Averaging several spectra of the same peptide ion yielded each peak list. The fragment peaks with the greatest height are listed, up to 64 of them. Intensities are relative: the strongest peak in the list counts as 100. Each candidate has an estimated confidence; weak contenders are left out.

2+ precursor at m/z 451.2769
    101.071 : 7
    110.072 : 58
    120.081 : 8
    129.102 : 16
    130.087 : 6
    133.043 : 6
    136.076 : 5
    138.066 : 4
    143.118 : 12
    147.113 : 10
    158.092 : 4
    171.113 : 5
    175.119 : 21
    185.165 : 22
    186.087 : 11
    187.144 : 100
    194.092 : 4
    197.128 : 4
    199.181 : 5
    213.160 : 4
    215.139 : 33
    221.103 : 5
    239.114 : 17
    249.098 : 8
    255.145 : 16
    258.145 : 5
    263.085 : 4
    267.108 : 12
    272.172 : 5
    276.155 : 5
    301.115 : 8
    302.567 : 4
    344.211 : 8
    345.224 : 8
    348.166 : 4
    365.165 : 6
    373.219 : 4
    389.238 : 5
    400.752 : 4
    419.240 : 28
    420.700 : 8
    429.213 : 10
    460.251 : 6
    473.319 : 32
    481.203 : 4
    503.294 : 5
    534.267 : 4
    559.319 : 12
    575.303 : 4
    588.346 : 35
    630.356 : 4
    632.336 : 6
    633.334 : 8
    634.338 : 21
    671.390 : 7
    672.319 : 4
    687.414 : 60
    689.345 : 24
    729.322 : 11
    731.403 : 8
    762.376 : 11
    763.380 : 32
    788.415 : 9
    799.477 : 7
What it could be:
  TLVDGIRK	very strong
Molecular formula: C39H72N12O12
Share of listed intensity explained: 37%
Source protein: Protein UshA (ushA, P07024)
Residues: 61-68
Order not shown by the fragments: G5-R7
Marked peaks: 147.11 is y1, 473.32 is y4, 588.35 is y5, 687.41 is y6, 344.21 is y6^2+, 400.75 is y7^2+, 215.14 is b2, 129.10 is y1-H2O, 130.09 is y1-NH3, 197.13 is b2-H2O, 187.14 is a2

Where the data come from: Organism of origin: Escherichia coli. Tandem mass spectra were obtained by HCD.